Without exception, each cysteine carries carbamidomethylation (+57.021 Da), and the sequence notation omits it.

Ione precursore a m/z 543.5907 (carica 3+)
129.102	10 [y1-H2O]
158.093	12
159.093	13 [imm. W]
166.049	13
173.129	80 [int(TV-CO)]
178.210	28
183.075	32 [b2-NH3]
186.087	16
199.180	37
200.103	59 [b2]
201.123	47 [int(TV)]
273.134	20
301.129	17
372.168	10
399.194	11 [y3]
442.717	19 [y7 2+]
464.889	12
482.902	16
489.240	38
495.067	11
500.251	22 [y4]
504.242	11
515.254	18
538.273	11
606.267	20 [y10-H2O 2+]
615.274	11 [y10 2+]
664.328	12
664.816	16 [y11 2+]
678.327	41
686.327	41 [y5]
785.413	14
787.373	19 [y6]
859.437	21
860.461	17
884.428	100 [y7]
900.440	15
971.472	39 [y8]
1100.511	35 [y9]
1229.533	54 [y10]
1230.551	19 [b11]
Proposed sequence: AQTVEESPTWTHDK - 99%
Mods: none; Theoretical neutral mass: 1627.7478 Da; Mass error: +1.5 ppm; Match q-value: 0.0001

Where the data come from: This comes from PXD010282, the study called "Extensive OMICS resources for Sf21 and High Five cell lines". The study covers Spodoptera frugiperda and Trichoplusia ni. Recorded for this sample: strain: High Five; material: cells; extract: tryptic peptides, high pH reversed-phase prefractionated; method: MaxQuant Andromeda peak list, HCD FTMS. Protein digestion was performed with trypsin. Fragments with a clear isotope pattern were recalculated as singly charged ions.